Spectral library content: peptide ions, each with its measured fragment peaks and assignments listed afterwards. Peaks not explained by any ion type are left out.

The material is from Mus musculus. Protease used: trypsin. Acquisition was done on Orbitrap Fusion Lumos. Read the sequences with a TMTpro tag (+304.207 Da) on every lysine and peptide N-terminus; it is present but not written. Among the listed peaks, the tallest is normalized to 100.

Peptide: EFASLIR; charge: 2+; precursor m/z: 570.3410
112.087	2	R-NH3 immonium
120.081	3	F immonium
158.092	10	y1-NH3
175.119	100	y1
199.181	4	internal-LI-CO
201.123	2	internal-SL
227.176	2	internal-LI
271.177	21	y2-NH3
288.134	4	internal-FAS-H2O
288.203	9	y2
305.215	5	whole tag
306.145	4	internal-FAS
384.261	5	y3-NH3
401.288	5	y3
406.262	4	a1
419.229	3	internal-FASL
434.257	24	b1
471.293	2	y4-NH3
488.319	7	y4
553.330	3	a2
559.356	7	y5
581.325	16	b2
624.368	3	a3
652.363	31	b3
689.399	4	y6-NH3
706.424	49	y6
711.399	5	a4
721.383	37	b4-H2O
739.394	74	b4
824.482	11	a5
834.467	25	b5-H2O
852.478	53	b5
Certainty: secure

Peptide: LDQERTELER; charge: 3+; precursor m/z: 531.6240
112.087	11	R-NH3 immonium
158.092	15	y1-NH3
175.119	99	y1
287.135	7	y2-NH3
304.162	7	y2
305.214	32	whole tag
390.304	7	a1
417.245	27	y3
418.298	30	b1
528.278	6	y4-H2O
533.325	60	b2
546.288	18	y4
629.324	7	y5-H2O
647.335	30	y5
661.383	12	b3
786.407	17	y6-NH3
790.422	8	b4
803.437	18	y6
915.450	13	y7-NH3
1042.527	12	y8-H2O
1043.510	10	y8-NH3
1060.537	100	y8
1148.621	7	a7
1158.537	22	y9-NH3
1176.618	31	b7
1289.700	15	b8
Certainty: secure

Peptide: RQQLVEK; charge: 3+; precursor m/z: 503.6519
286.677	28	b2-NH3 2+
295.191	24	b2 2+
305.214	50	whole tag
350.706	27	b3-NH3 2+
451.319	100	y1
461.312	14	b1
562.351	21	y2-H2O
572.347	28	b2-NH3
580.362	97	y2
661.421	12	y3-H2O
700.406	65	b3-NH3
717.432	32	b3
792.514	13	y4
802.519	39	a4
813.490	21	b4-NH3
830.516	44	b4
901.589	24	a5
912.560	12	b5-NH3
929.583	45	b5
1030.630	25	a6
1058.628	64	b6
Certainty: secure